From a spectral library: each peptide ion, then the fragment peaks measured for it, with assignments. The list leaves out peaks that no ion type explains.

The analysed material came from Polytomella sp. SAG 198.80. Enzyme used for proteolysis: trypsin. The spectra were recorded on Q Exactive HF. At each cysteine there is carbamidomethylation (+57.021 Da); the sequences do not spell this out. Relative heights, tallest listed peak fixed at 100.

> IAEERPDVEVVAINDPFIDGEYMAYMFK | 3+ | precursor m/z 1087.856
425.221 6 y3
473.240 5 internal-DPFI
520.258 11 b9 2+
569.790 19 b10 2+
588.284 10 y4
599.317 4 b5
619.324 4 b11 2+
659.319 12 y5
790.359 9 y6
811.395 14 b7
910.456 7 b8
953.425 18 y7
1039.504 74 b9
1138.557 100 b10
1209.639 24 a11
1237.648 54 b11
1254.511 56 y10
1280.681 16 a12
1308.677 81 b12
1367.593 30 y11
1393.762 18 a13
1421.754 28 b13
1514.659 12 y12
1535.795 21 b14
1611.718 60 y13
1633.795 9 b15-NH3
1650.827 85 b15
Probability correct: 99%

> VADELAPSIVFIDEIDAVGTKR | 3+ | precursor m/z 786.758
120.081 3 F immonium
228.134 5 internal-AVG
245.077 3 internal-DE
286.139 4 b3
298.176 4 internal-PSI
358.161 4 internal-DEL
397.243 3 internal-PSIV
415.184 3 b4
429.196 3 internal-ADEL
461.283 4 y4
631.382 8 y6
746.412 19 y7
859.484 8 y8
880.478 22 y16 2+
963.545 55 y18-H2O 2+
988.543 8 y9
1103.560 50 y10
1216.649 45 y11
1363.723 100 y12
1462.774 51 y13
Probability correct: 99%

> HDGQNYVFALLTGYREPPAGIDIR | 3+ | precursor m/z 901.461
110.071 3 H immonium
253.093 8 b2
288.203 23 y2
715.275 5 b6
814.348 7 b7
835.962 5 y15 2+
838.478 20 y8
871.474 8 y16 2+
895.453 16 prec-H2O 3+
945.019 22 y17 2+
961.414 4 b8
994.552 23 y18 2+
1032.452 7 b9
1056.510 4 b19-H2O 2+
1076.079 23 y19 2+
1133.101 27 y20 2+
1197.121 10 y21 2+
1208.091 24 b22 2+
1217.130 9 y22-NH3 2+
1225.642 100 y22 2+
1274.632 12 y23-NH3 2+
1283.156 80 y23 2+
1326.678 7 y12-NH3
1427.707 10 y13-NH3
Probability correct: 99%

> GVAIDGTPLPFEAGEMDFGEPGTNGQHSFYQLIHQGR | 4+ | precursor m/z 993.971
228.134 2 b3
497.257 8 y4
610.345 4 y5
631.272 3 internal-PFEAGE
647.320 6 y17 3+
693.353 4 y11 2+
723.427 4 y6
785.889 3 y13 2+
806.437 5 b9-H2O
840.391 3 y22 3+
893.438 4 y15 2+
921.492 5 b10
961.468 21 y17-H2O 2+
970.477 100 y17 2+
1014.544 8 y8
1025.990 3 y18-H2O 2+
1050.490 4 y28 3+
1054.496 7 y19-H2O 2+
1063.511 24 y19 2+
1128.524 4 y20-NH3 2+
1137.040 21 y20 2+
1161.606 6 y9
1186.042 3 y21-NH3 2+
1194.555 13 y21 2+
1248.645 25 y10
1251.578 4 y22-NH3 2+
1260.075 12 y22 2+
1353.103 17 y24 2+
1385.700 19 y11
1388.618 13 y25 2+
1575.203 18 y28 2+
Probability correct: 99%